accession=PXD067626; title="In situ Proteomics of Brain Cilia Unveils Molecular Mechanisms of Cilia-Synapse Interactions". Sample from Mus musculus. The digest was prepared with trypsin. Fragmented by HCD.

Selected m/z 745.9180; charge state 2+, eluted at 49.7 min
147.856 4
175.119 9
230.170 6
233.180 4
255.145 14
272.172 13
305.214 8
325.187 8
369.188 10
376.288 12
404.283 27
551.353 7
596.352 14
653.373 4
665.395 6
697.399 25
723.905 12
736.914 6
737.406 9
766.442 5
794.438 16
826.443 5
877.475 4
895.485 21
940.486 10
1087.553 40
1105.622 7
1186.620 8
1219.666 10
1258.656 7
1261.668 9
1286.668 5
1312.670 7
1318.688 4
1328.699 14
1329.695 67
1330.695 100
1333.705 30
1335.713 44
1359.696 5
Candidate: [+304.2071]-VFNETPINPR
Confidence: 0.99
PTMs: a TMTpro tag on the N-terminus
Elemental formula: C61[13C]7H108N16[15N]2O19
Error: +0.1 ppm
Matched intensity: 47%
Bonds covered: 8 of 9
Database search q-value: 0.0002
Peak labels: 175.119 (y1) | 272.172 (y2) | 596.352 (y5) | 697.399 (y6) | 826.443 (y7) | 940.486 (y8) | 1087.553 (y9) | 404.283 (b1) | 551.353 (b2) | 665.395 (b3) | 794.438 (b4) | 895.485 (b5) | 1105.622 (b7) | 1219.666 (b8) | 255.145 (y2-NH3) | 369.188 (y3-NH3) | 877.475 (b5-H2O) | 376.288 (a1) | 766.442 (a4) | 736.914 (prec-H2O++) | 737.406 (prec-NH3++) | 325.187 (int(PIN)) | 305.214 (intact tag)